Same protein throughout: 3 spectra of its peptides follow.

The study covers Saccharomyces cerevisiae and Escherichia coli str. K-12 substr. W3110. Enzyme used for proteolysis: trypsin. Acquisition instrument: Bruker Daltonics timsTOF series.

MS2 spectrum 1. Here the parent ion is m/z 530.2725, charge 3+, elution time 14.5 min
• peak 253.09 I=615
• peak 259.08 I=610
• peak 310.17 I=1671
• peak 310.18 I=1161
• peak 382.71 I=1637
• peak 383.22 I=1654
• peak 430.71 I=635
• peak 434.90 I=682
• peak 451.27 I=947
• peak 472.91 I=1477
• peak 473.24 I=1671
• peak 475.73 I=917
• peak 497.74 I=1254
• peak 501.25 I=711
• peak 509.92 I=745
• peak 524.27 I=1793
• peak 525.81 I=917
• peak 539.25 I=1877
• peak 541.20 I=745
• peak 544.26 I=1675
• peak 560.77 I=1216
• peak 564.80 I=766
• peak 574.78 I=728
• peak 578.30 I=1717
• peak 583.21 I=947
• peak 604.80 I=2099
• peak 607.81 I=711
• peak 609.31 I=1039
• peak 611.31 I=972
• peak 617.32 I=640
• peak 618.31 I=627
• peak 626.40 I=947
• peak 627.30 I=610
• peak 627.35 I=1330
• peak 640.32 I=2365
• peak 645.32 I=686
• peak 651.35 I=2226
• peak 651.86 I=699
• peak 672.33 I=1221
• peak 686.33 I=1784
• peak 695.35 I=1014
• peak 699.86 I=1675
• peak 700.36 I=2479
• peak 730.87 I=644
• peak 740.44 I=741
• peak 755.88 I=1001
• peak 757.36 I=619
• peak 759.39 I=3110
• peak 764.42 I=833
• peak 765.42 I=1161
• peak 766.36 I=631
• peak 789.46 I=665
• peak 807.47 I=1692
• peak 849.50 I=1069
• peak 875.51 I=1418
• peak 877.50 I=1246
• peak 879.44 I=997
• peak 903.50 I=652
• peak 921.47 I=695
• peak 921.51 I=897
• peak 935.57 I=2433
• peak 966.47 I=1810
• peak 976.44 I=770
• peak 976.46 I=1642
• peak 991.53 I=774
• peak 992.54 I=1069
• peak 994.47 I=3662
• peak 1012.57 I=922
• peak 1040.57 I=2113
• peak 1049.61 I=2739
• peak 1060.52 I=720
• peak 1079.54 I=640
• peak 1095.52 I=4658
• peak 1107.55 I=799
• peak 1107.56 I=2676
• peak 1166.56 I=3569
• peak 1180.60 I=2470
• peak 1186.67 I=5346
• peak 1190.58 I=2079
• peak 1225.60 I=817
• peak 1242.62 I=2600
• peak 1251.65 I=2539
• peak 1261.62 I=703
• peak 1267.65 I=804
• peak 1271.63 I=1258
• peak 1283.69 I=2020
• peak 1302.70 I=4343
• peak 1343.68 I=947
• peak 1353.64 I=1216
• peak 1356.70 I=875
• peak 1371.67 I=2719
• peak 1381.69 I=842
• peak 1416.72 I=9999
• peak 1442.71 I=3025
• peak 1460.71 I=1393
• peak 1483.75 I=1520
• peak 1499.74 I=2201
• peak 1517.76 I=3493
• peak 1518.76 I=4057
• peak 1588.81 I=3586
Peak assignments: 310.17 [y2 +YK]; 807.47 [y6]; 935.57 [y7 +K]; 1049.61 [y8 +N]; 1186.67 [y9 +H]; 651.35 [y10++ +D]; 1416.72 [y11 +D]; 472.91 [y11+++]; 1517.76 [y12 +T]; 759.39 [y12++]; 1166.56 [b10]; 640.32 [b11++ +L]; 1442.71 [b12 +Y]; 789.46 [y6-H2O]; 1283.69 [y10-H2O]; 699.86 [y11-H2O++]; 700.36 [y11-NH3++]; 1499.74 [y12-H2O]; 574.78 [b10-H2O++]; 1261.62 [b11-H2O]; 524.27 [parent-H2O+++]; 1588.81 [parent]; 473.24 [y11+++ 13C]; 1518.76 [y12 13C]
Peptide: ATDDHNKRVELYK (confident)

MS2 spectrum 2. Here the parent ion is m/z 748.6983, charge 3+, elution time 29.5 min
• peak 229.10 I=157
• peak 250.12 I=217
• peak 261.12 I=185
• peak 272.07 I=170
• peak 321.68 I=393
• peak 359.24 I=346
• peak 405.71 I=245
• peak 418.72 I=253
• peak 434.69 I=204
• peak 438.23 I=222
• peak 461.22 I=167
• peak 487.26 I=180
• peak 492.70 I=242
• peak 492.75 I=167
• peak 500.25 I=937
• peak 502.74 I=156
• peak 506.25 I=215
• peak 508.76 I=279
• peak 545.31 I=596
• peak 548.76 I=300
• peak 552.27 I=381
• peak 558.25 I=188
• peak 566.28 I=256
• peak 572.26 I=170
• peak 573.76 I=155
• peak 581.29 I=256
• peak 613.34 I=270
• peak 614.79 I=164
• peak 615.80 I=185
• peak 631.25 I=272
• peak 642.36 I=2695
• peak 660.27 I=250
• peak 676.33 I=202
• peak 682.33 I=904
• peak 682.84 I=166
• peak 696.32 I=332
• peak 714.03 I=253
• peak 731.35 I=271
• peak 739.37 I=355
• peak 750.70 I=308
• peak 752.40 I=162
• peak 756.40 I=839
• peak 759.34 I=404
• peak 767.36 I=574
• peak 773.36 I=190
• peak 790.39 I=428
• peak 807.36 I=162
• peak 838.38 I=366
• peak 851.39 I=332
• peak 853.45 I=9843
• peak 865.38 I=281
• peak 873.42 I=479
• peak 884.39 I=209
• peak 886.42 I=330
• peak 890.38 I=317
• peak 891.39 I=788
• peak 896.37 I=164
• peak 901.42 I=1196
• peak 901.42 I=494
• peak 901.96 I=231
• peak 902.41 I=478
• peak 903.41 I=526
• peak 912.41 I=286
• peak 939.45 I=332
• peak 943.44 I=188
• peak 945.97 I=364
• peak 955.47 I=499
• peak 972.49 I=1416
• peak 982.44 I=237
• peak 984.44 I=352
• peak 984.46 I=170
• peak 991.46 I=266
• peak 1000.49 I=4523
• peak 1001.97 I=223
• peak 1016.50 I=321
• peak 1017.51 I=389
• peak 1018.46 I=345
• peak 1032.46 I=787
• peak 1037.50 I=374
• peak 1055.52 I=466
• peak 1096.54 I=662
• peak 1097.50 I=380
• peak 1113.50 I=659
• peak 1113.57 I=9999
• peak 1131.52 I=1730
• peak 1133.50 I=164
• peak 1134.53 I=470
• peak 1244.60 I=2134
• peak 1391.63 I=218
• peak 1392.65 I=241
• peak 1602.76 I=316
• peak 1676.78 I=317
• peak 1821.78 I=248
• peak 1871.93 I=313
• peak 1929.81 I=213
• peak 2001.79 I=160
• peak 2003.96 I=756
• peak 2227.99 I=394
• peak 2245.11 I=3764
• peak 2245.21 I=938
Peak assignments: 359.24 [y3 +IAR]; 545.31 [y5 +AD]; 642.36 [y6 +P]; 321.68 [y6++]; 756.40 [y7 +N]; 853.45 [y8 +P]; 1016.50 [y9 +Y]; 508.76 [y9++]; 1113.57 [y10 +P]; 1244.60 [y11 +M]; 1001.97 [y17++]; 613.34 [b5]; 773.36 [b6 +C(cam)]; 901.42 [b7 +Q]; 1000.49 [b8 +V]; 1131.52 [b9 +M]; 566.28 [b9++]; 614.79 [b10++ +P]; 1391.63 [b11 +Y]; 696.32 [b11++]; 1602.76 [b13 +PN]; 943.44 [b16++ +PAD]; 739.37 [y7-NH3]; 418.72 [y8-NH3++]; 500.25 [y9-NH3++]; 1096.54 [y10-NH3]; 884.39 [b7-NH3]; 1113.50 [b9-H2O]; 991.46 [b17-NH3++]; 873.42 [a7]; 972.49 [a8]; 229.10 [internal MP]; 1017.51 [y9 13C]
Peptide: LQKNEC(cam)QVMPYPNPADIAR (confident)

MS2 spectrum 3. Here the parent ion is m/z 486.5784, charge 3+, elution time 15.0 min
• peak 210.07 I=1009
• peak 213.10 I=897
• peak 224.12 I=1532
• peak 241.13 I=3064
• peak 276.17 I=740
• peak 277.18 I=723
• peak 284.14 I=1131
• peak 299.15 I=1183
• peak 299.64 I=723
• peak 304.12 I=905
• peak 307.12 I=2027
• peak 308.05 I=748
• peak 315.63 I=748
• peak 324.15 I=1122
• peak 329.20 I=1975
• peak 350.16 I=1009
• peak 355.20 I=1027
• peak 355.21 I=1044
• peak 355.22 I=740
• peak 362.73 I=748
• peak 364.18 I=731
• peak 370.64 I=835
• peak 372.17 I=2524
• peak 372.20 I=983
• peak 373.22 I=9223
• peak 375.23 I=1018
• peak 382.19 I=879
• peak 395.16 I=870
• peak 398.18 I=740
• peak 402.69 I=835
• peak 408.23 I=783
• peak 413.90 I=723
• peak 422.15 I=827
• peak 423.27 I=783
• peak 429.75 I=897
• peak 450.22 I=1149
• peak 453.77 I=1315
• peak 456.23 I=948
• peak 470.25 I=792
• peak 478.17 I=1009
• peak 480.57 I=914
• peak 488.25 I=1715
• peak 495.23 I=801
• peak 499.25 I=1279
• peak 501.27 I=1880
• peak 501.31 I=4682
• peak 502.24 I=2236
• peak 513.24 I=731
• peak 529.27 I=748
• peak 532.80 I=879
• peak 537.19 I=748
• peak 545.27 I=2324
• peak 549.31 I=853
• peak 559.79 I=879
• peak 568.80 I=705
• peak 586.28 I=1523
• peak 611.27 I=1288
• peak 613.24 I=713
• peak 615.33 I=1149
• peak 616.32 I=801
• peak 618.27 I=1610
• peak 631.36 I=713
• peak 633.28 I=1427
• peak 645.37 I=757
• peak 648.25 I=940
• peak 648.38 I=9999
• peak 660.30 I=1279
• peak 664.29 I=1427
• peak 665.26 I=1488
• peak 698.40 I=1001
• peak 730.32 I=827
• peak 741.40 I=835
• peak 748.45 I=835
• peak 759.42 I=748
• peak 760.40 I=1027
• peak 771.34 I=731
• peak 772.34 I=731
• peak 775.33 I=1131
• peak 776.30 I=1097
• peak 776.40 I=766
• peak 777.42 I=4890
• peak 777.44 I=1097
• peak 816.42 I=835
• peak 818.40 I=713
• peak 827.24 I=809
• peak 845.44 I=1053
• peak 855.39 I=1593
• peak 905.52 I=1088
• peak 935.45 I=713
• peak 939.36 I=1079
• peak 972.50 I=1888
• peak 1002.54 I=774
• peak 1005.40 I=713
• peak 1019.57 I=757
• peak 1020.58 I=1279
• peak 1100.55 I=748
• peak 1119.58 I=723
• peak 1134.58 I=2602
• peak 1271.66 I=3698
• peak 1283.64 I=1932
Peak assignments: 276.17 [y2 +TR]; 373.22 [y3 +P]; 501.31 [y4 +K]; 648.38 [y5 +F]; 777.42 [y6 +E]; 905.52 [y7 +K]; 1019.57 [y8 +N]; 1134.58 [y9 +D]; 1271.66 [y10 +H]; 324.15 [b2 +WH]; 355.21 [y3-H2O]; 631.36 [y5-NH3]; 759.42 [y6-H2O]; 760.40 [y6-NH3]; 1002.54 [y8-NH3]; 664.29 [b5-NH3]; 480.57 [parent-H2O+++]
Peptide: WHDNKEFKPTR (confident)

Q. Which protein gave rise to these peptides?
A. Dipeptide-binding protein (dppA, P23847, Escherichia coli).

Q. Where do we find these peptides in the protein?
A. WHDNKEFKPTR (101-111), LQKNECQVMPYPNPADIAR (257-275), ATDDHNKRVELYK (476-488).

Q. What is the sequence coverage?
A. 8%, that is 43 of 535 residues.